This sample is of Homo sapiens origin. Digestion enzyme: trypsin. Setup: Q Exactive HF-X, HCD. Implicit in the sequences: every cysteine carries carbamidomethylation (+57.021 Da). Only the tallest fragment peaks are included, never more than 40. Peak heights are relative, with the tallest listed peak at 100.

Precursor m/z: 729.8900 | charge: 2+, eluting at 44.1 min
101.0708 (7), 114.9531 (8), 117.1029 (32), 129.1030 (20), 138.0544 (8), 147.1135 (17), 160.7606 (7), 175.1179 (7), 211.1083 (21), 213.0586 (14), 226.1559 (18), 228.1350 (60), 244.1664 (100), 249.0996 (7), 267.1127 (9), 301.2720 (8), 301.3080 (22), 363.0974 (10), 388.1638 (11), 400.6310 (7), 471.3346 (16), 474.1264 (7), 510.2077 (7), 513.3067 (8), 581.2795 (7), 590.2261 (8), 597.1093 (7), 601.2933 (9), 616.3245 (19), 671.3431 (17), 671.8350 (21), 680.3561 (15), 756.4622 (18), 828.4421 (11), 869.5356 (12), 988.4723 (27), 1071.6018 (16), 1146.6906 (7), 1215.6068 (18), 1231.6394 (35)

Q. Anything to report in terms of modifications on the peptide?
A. No, nothing to report.

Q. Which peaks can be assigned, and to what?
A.
147.1135	y1+ +K
244.1664	y2+ +P
471.3346	y4+ +KV
756.4622	y7+ +GLD
1071.6018	y10+ +SDL
1231.6394	y11+ +C
616.3245	y11++
680.3561	y12++ +Q
228.1350	b2+ +VQ
388.1638	b3+ +C
590.2261	b5+ +SD
1215.6068	b11+
129.1030	y1-H2O+
226.1559	y2-H2O+
671.3431	y12-H2O++
671.8350	y12-NH3++
211.1083	b2-NH3+
363.0974	internal CSD
101.0708	imm Q

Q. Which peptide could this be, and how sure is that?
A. VQCSDLGLDKVPK
Confidence: very strong, 99%

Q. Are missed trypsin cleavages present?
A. The peptide has 1, after K10.

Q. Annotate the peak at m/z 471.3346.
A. For m/z 471.3346, the assignment is y4+: the last 4 residues (KVPK), charge 1+.

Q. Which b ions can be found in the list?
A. b2, b3, b5 and b11.

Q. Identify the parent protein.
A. Decorin (DCN, P07585), residues 65 to 77.